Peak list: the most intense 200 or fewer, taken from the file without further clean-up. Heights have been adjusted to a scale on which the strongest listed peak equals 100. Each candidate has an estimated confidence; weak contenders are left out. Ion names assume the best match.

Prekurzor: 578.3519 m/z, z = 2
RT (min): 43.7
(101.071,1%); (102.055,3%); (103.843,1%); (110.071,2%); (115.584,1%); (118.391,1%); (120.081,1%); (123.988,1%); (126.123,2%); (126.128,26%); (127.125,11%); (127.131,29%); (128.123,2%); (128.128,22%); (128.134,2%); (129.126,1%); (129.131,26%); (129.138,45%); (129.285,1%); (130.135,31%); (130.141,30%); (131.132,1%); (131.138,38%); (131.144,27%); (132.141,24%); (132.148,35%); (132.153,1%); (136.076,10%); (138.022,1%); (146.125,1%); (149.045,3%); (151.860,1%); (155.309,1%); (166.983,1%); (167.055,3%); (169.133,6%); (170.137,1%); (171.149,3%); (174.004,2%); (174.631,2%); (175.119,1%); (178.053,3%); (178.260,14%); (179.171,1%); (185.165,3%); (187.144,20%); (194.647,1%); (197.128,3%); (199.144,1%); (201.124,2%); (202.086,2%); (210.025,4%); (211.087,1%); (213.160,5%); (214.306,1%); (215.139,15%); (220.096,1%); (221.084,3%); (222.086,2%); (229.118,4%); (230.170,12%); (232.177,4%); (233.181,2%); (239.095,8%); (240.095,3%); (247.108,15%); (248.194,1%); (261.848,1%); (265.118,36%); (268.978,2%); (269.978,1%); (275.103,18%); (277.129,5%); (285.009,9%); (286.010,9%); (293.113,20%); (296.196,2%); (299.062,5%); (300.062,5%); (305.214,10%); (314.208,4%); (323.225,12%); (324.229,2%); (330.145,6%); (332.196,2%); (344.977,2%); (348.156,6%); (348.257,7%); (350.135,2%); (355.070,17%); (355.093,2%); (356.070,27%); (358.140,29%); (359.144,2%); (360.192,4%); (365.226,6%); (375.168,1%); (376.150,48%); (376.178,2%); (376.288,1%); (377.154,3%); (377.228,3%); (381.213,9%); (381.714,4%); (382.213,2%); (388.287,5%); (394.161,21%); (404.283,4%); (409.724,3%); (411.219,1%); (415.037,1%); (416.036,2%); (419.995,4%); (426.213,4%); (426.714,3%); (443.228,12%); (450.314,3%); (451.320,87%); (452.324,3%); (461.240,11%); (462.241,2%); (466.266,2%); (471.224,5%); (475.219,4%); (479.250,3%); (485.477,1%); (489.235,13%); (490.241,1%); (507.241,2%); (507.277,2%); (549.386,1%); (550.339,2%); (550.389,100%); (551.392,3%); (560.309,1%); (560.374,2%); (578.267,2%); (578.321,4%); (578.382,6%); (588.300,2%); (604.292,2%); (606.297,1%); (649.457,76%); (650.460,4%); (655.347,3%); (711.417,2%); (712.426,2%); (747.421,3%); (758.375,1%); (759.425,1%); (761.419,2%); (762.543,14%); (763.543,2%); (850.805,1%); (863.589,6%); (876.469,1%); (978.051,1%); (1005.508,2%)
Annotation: 451.320 y1, 550.389 y2, 649.457 y3, 762.543 y4, 863.589 y5, 293.113 b2, 394.161 b3, 507.241 b4, 275.103 b2-H2O, 376.150 b3-H2O, 489.235 b4-H2O, 588.300 b5-H2O, 102.055 a1, 265.118 a2, 479.250 a4, 171.149 internal-VV-CO, 185.165 internal-IV-CO, 187.144 internal-TI-CO, 197.128 internal-TI-H2O, 199.144 internal-VV, 213.160 internal-IV, 215.139 internal-TI, 296.196 internal-TIV-H2O, 314.208 internal-TIV, 136.076 Y immonium, 305.214 tag ion, 126.123 reporter ion, 126.128 reporter ion, 127.125 reporter ion, 127.131 reporter ion, 128.123 reporter ion, 128.128 reporter ion, 128.134 reporter ion, 129.126 reporter ion, 129.131 reporter ion, 129.138 reporter ion, 130.135 reporter ion, 130.141 reporter ion, 131.132 reporter ion, 131.138 reporter ion, 131.144 reporter ion, 132.141 reporter ion, 132.148 reporter ion, 132.153 reporter ion, 377.154 b3-H2O M+1, 452.324 y1 M+1, 490.241 b4-H2O M+1, 551.392 y2 M+1, 650.460 y3 M+1, 763.543 y4 M+1
Rank 1: EYTIVVK[+304.2071]
Probability: 0.80
Alternatives: EYTLVVK[+304.2071] (0.20)
Leucine and isoleucine cannot be told apart here.
Neutral mass: 1154.689 Da

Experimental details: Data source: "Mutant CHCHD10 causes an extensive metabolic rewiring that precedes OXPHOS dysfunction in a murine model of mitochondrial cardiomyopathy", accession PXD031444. The sample is from Mus musculus. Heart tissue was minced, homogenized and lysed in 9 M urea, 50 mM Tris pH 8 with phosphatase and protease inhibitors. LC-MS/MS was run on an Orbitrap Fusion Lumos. Protein cleavage by trypsin. Measured on Orbitrap Fusion Lumos (HCD).